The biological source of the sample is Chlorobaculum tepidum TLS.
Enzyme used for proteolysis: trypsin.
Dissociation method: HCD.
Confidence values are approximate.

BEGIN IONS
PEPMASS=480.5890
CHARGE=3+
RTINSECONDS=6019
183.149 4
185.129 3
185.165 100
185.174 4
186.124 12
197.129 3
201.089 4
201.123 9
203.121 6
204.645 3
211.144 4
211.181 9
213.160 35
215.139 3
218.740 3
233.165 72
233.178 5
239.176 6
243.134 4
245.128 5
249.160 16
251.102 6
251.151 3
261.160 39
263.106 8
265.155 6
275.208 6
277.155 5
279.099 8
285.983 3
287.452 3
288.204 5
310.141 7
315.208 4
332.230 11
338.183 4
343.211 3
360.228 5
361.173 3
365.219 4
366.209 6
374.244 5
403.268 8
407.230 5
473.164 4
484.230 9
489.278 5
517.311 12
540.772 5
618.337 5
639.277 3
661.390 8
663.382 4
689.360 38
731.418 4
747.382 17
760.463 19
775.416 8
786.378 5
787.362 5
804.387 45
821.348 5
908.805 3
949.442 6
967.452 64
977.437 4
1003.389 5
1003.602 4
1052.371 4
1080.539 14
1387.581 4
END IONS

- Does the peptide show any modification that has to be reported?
  No.

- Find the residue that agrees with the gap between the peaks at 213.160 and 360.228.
  The difference is 147.068, which corresponds to phenylalanine (F), residue mass 147.068.

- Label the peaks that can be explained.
  275.21 y2
332.23 y3
403.27 y4
517.31 y5
689.36 y7
804.39 y8
967.45 y9
484.23 y9^2
1080.54 y10
540.77 y10^2
213.16 b2
360.23 b3
315.21 y3-17
786.38 y8-18
787.36 y8-17
949.44 y9-18
185.17 a2
186.12 int GK
233.17 int LF-28
249.16 int LY-28
251.10 int YD-28
261.16 int LF
277.16 int LY
279.10 int YD
374.24 int LFL

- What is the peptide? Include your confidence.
  VLFLYDGDNAGKK
Probability correct: 99%

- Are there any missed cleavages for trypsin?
  No cut occurred after K12, so the count is 1.

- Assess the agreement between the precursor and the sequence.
  The theoretical value, m/z 480.5892, yields a relative error of -0.3 ppm.